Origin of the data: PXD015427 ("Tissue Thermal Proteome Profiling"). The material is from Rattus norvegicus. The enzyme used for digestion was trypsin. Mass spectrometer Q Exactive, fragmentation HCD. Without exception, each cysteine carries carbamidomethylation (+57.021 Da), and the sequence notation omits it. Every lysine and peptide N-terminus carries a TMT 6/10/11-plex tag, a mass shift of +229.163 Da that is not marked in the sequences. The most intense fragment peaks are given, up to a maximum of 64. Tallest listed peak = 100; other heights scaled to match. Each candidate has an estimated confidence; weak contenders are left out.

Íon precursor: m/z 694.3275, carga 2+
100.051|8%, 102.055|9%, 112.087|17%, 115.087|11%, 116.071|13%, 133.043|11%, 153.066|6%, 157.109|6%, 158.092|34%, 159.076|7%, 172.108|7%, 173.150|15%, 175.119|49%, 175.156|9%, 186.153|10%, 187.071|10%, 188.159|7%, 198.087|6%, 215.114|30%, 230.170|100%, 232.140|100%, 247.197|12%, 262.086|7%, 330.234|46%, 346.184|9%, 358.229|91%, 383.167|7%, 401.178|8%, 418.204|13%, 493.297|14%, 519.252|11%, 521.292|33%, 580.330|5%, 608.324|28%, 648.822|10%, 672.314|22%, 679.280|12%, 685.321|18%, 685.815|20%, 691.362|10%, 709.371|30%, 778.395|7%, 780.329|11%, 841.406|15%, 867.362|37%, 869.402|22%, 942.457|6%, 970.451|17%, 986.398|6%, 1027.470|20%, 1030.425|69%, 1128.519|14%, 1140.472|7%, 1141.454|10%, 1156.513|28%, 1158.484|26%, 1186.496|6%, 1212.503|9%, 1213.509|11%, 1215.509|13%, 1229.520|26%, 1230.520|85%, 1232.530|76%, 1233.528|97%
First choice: QYSTCTGEGR - 99%
Mods: only the fixed ones
Elemental formula: C53[13C]4H91N16[15N]O21S
Calculated mass: 1386.6401 Da
Bond coverage: 9 of 9
Observed mass: 1386.640 Da
Residues whose order the peaks leave open: none
Fragment annotation: y2 = 232.140, whole tag = 230.170, b1 = 358.229, y9 = 1030.425, y1 = 175.119, a1 = 330.234, y8 = 867.362, y1-NH3 = 158.092, b2 = 521.292, y2-NH3 = 215.114, b4 = 709.371, b3 = 608.324, b8 = 1156.513, b5 = 869.402, precursor-NH3^2+ = 685.815, b7 = 1027.470, precursor-H2O^2+ = 685.321, immonium R-NH3 = 112.087, b6 = 970.451, a5 = 841.406, a8 = 1128.519, a2 = 493.297, y4 = 418.204, y6 = 679.280, immonium C(cam) = 133.043, y7 = 780.329, y5 = 519.252, internal GE = 187.071, b4-H2O = 691.362, immonium E = 102.055, y4-NH3 = 401.178, internal TG = 159.076, internal TC = 262.086, y1-H2O = 157.109, a6 = 942.457, a3 = 580.330